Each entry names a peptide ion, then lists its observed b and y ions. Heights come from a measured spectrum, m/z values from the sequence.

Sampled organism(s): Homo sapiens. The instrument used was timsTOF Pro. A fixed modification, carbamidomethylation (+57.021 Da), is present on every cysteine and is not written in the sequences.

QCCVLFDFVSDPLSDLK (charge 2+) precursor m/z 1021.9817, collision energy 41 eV
(289.10, 304) b(2), (375.22, 613) y(3), (449.13, 603) b(3), (462.26, 517) y(4), (548.20, 714) b(4)
(661.28, 319) b(5), (672.39, 526) y(6), (787.42, 536) y(7), (808.35, 280) b(6), (874.45, 999) y(8)
(923.38, 121) b(7), (973.52, 323) y(9), (1070.44, 232) b(8), (1120.59, 352) y(10), (1169.51, 203) b(9)
(1235.62, 169) y(11), (1371.57, 48) b(11), (1495.77, 294) y(13), (1594.84, 164) y(14)

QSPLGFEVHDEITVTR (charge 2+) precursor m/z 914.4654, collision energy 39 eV
(313.15, 524) b(3), (589.37, 583) y(5), (833.44, 999) y(7), (858.44, 183) b(8), (970.50, 524) y(8)
(1069.56, 583) y(9)

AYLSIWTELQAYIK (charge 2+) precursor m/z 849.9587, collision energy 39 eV
(235.11, 321) b(2), (348.19, 694) b(3), (423.26, 541) y(3), (435.22, 878) b(4), (494.30, 999) y(4)
(548.31, 410) b(5), (622.36, 473) y(5), (734.39, 710) b(6), (735.44, 284) y(6), (864.48, 468) y(7)
(964.48, 294) b(8), (965.53, 715) y(8), (1151.61, 720) y(9), (1205.62, 168) b(10), (1264.69, 447) y(10)
(1351.73, 279) y(11)

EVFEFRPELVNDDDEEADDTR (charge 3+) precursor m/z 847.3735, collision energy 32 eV
(276.17, 812) y(2), (391.19, 481) y(3), (506.22, 588) y(4), (574.29, 539) b(9)²⁺, (577.26, 358) y(5)
(623.83, 780) b(10)²⁺, (647.74, 630) y(11)²⁺, (680.85, 171) b(11)²⁺, (697.27, 780) y(12)²⁺, (706.30, 999) y(6)
(738.36, 539) b(12)²⁺, (753.81, 118) y(13)²⁺, (795.88, 619) b(13)²⁺, (808.40, 347) b(6), (835.34, 630) y(7)
(853.39, 342) b(14)²⁺, (866.86, 604) y(15)²⁺, (905.45, 599) b(7), (917.91, 422) b(15)²⁺, (950.37, 566) y(8)
(1017.95, 454) b(17)²⁺, (1018.45, 219) y(17)²⁺, (1034.49, 353) b(8), (1065.40, 315) y(9), (1082.97, 454) y(18)²⁺
(1147.58, 342) b(9), (1156.50, 604) y(19)²⁺, (1180.42, 198) y(10), (1206.04, 294) y(20)²⁺, (1246.65, 240) b(10)
(1294.47, 507) y(11), (1360.69, 379) b(11)

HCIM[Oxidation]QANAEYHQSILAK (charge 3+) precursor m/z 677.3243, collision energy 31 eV
(298.10, 289) b(2), (331.23, 999) y(3), (379.16, 619) b(6)²⁺, (398.74, 489) y(7)²⁺, (411.18, 802) b(3)
(436.18, 226) b(7)²⁺, (444.32, 435) y(4), (471.70, 405) b(8)²⁺, (480.27, 903) y(8)²⁺, (531.35, 501) y(5)
(558.22, 238) b(4), (637.33, 326) y(11)²⁺, (659.41, 188) y(6), (686.27, 192) b(5), (686.28, 167) b(11)²⁺
(736.88, 519) y(13)²⁺, (757.31, 247) b(6), (793.83, 272) b(13)²⁺, (796.47, 435) y(7), (810.40, 447) y(14)²⁺
(850.37, 497) b(14)²⁺, (866.94, 522) y(15)²⁺, (871.35, 297) b(7), (906.91, 322) b(15)²⁺, (942.43, 681) b(16)²⁺
(946.95, 230) y(16)²⁺, (959.53, 355) y(8), (1071.43, 318) b(9), (1088.57, 347) y(9), (1159.61, 263) y(10)
(1234.50, 192) b(10), (1273.65, 188) y(11), (1472.75, 230) y(13)

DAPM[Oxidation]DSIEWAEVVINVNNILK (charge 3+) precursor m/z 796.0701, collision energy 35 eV
(546.19, 947) b(5), (601.37, 729) y(5), (633.22, 739) b(6), (700.44, 593) y(6), (814.48, 999) y(7)
(875.35, 572) b(8), (927.56, 916) y(8), (1026.63, 832) y(9), (1136.09, 94) y(20)²⁺

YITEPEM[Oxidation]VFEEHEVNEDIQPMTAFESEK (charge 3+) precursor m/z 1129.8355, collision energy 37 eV
(378.20, 556) b(3), (507.24, 631) b(4), (710.34, 339) y(6), (811.38, 288) y(7), (825.85, 481) b(13)²⁺
(875.39, 452) b(14)²⁺, (880.38, 174) b(7), (1039.48, 245) y(9), (1131.50, 999) y(19)²⁺, (1175.02, 344) b(19)²⁺
(1505.65, 476) y(25)²⁺, (1521.66, 132) b(12)

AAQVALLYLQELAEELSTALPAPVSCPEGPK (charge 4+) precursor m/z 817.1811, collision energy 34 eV
(370.21, 687) b(4), (554.33, 429) b(6), (667.41, 554) b(7), (941.47, 812) y(18)²⁺, (943.56, 500) b(9)
(970.47, 999) y(9)

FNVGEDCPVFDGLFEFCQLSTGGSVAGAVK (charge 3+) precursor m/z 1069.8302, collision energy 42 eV
(246.18, 411) y(2), (262.12, 446) b(2), (317.22, 411) y(3), (361.19, 502) b(3), (374.24, 710) y(4)
(418.21, 218) b(4), (445.28, 497) y(5), (467.25, 684) y(11)²⁺, (523.80, 177) y(12)²⁺, (544.35, 243) y(6)
(547.25, 385) b(5), (631.38, 477) y(7), (662.28, 705) b(6), (667.84, 472) y(14)²⁺, (688.40, 999) y(8)
(741.37, 659) y(15)²⁺, (745.42, 928) y(9), (805.90, 512) y(16)²⁺, (822.31, 679) b(7), (846.47, 593) y(10)
(879.43, 634) y(17)²⁺, (919.36, 304) b(8), (933.50, 832) y(11), (964.48, 639) y(19)²⁺, (1018.43, 375) b(9)
(1046.58, 294) y(12), (1095.53, 91) y(21)²⁺, (1165.50, 314) b(10), (1174.64, 360) y(13), (1193.59, 522) y(23)²⁺
(1280.53, 172) b(11), (1334.67, 193) y(14), (1337.55, 279) b(12), (1450.63, 304) b(13), (1481.74, 330) y(15)